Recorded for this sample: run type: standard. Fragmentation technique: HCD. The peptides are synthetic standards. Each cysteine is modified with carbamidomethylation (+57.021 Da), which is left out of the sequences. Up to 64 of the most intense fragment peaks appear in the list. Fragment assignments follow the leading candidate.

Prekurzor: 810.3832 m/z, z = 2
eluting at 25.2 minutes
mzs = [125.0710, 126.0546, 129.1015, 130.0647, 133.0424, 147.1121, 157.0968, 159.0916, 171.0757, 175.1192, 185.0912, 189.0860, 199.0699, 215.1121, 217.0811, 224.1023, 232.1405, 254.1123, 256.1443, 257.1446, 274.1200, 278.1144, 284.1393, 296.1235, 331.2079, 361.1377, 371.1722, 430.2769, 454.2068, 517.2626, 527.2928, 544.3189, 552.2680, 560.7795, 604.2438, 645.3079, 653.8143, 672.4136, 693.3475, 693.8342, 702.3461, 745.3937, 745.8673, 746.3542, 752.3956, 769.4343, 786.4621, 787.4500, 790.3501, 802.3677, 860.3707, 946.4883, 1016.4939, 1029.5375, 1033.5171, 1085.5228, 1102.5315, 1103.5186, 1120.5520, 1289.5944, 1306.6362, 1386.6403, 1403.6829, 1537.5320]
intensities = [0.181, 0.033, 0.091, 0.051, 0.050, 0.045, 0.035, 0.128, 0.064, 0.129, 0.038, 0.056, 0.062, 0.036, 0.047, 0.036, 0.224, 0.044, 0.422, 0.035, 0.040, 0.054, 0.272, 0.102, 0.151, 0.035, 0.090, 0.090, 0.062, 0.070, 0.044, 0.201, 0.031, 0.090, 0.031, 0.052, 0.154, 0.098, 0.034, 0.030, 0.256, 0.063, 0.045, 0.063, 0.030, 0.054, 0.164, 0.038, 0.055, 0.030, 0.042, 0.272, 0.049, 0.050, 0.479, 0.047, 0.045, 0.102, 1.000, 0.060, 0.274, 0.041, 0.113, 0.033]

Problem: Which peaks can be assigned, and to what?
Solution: {"y1": 175.1192, "y2": 232.1405, "y3": 331.2079, "y4": 430.2769, "y5": 544.3189, "y6": 672.4136, "y7": 786.4621, "y8": 946.4883, "y9": 1033.5171, "y9++": 517.2626, "y10": 1120.5520, "y10++": 560.7795, "y11": 1306.6362, "y11++": 653.8143, "y12": 1403.6829, "y12++": 702.3461, "y13++": 745.8673, "b2": 217.0811, "y2-NH3": 215.1121, "y5-NH3": 527.2928, "y7-NH3": 769.4343, "y9-NH3": 1016.4939, "y10-H2O": 1102.5315, "y10-NH3": 1103.5186, "y10-NH3++": 552.2680, "y11-NH3": 1289.5944, "y11-NH3++": 645.3079, "y12-H2O++": 693.3475, "y12-NH3++": 693.8342, "b2-H2O": 199.0699, "b3-H2O": 296.1235, "a2": 189.0860, "int(VG-CO)": 129.1015, "int(VG)": 157.0968, "int(SP)": 185.0912, "int(PW-CO)": 256.1443, "int(WS)": 274.1200, "int(PW)": 284.1393, "int(SPW)": 371.1722, "Imm-C(cam)": 133.0424, "Imm-W": 159.0916}

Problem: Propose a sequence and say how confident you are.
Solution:
1. ESPWSSCNKNVVGR (prob. 0.99)

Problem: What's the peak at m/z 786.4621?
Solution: The peak at m/z 786.4621 is assigned to y7, which represents the last 7 residues (NKNVVGR), charge 1+.

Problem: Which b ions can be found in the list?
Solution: b2.

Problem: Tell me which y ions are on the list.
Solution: y1, y2, y3, y4, y5, y6, y7, y8, y9, y10, y11, y12 and y13.